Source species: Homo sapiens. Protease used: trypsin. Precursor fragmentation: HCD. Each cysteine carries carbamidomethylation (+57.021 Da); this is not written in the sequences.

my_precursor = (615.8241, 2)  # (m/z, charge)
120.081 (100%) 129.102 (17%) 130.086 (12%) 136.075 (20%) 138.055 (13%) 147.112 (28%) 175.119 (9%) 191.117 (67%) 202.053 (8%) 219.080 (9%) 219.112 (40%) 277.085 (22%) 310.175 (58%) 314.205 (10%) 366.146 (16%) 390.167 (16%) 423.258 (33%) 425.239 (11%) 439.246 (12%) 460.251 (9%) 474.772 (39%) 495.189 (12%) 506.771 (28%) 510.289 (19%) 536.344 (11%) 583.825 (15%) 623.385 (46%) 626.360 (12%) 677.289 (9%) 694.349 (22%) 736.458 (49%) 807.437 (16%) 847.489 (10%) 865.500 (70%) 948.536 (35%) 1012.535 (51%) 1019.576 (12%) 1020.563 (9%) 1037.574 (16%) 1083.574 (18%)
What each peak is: 147.11 (y1), 310.18 (y2), 423.26 (y3), 536.34 (y4), 736.46 (y6), 865.50 (y7), 1012.54 (y8), 506.77 (y8++), 1083.57 (y9), 219.11 (b2), 366.15 (b3), 495.19 (b4), 129.10 (y1-H2O), 130.09 (y1-NH3), 847.49 (y7-H2O), 948.54 (y8-CH4SO), 474.77 (y8-CH4SO++), 1019.58 (y9-CH4SO), 677.29 (b6-H2O), 191.12 (a2), 583.83 (precursor-CH4SO++), 219.08 (AM(ox) internal), 277.09 (M(ox)E internal), 314.21 (LSI internal), 390.17 (M(ox)EL internal), 120.08 (immonium F), 136.08 (immonium Y)
Proposed peptide: FAM(ox)ELSIIYK
Match confidence: 0.99
Close rivals: none
PTMs: oxidation on M3
Error: -2.4 ppm
From protein: MORC family CW-type zinc finger protein 1 (MORC1, Q86VD1)
Residues: 164-173
Observed mass: 1229.634 Da
Residues whose order the peaks leave open: L5-S6